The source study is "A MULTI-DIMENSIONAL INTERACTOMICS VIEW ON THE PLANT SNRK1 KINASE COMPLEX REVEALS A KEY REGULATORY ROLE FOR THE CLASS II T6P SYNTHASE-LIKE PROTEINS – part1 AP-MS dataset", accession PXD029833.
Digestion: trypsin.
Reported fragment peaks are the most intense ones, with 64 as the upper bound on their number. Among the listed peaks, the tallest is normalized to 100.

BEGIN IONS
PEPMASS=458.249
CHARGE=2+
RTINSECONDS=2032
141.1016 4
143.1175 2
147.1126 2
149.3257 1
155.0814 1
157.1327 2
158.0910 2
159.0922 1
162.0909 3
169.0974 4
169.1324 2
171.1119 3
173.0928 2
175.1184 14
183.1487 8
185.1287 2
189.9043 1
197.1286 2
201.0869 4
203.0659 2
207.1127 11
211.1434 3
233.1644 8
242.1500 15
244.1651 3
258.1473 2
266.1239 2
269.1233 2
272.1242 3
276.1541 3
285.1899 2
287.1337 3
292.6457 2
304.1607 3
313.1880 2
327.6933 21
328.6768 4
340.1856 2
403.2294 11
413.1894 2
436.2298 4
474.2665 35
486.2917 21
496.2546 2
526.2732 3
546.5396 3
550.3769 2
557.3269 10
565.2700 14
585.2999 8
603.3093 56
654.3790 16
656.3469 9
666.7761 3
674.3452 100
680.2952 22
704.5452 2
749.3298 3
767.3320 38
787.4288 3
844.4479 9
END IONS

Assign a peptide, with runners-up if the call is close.
AGLAEAVER (prob. 0.99)

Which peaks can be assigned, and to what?
int GL-CO 143.1175
int LA-CO 157.1327
y1-NH3 158.0910
int GL 171.1119
int AE-CO 173.0928
y1 175.1184
int LA 185.1287
int AE 201.0869
b3 242.1500
int AEA 272.1242
a4 285.1899
y2-NH3 287.1337
y2 304.1607
b4 313.1880
y3 403.2294
y4 474.2665
y5-H2O 585.2999
y5 603.3093
y6 674.3452
y7 787.4288
y8 844.4479

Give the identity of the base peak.
mz=674.3452; ion=y6; description=the last 6 residues (AEAVER), charge 1+

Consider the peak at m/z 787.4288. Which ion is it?
The ion y7 gives the peak at m/z 787.4288; it corresponds to the last 7 residues (LAEAVER), charge 1+.

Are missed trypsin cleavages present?
None were missed.

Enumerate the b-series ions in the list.
b3 and b4.